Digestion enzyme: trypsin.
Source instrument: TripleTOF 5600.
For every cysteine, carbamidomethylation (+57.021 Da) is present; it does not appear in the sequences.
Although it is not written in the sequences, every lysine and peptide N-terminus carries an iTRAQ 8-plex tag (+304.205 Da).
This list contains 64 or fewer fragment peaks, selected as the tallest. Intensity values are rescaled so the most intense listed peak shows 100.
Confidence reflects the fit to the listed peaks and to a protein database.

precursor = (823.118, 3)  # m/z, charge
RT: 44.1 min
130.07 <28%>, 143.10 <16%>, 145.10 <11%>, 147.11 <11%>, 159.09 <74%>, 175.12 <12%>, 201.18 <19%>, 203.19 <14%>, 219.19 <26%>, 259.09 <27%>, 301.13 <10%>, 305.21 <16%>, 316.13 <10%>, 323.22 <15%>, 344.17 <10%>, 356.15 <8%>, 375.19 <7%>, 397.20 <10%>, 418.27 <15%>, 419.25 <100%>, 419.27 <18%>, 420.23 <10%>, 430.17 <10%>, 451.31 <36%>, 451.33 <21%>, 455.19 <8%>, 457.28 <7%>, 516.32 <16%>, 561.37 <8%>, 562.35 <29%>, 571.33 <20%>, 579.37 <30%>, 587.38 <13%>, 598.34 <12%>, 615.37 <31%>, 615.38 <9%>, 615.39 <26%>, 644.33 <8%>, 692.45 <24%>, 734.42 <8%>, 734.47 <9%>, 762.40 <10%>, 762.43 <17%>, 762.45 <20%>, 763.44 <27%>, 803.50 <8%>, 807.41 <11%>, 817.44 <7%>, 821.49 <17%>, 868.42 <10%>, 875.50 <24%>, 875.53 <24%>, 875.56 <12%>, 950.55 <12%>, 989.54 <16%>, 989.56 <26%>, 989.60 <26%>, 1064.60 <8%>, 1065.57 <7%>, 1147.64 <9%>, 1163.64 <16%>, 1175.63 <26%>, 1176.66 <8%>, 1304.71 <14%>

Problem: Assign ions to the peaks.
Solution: y1 451.31; y2 579.37; y3 692.45; y4 821.49; y5 950.55; y6 1064.60; y7 1163.64; b1 419.25; b3 615.38; b4 762.45; b5 875.53; b6 989.56; b7 1175.63; b8 1304.71; y2-NH3 562.35; y4-H2O 803.50; b3-NH3 598.34; a3 587.38; a7 1147.64; precursor-NH3+++ 817.44; internal EE 259.09; immonium W 159.09

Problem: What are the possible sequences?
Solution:
1. NPVFLNWEVNEELQK - 0.99

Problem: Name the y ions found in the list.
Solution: y1, y2, y3, y4, y5, y6 and y7.

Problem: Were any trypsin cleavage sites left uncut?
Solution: Zero missed sites.

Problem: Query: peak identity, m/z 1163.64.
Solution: For m/z 1163.64, the assignment is y7: the last 7 residues (VNEELQK), charge 1+.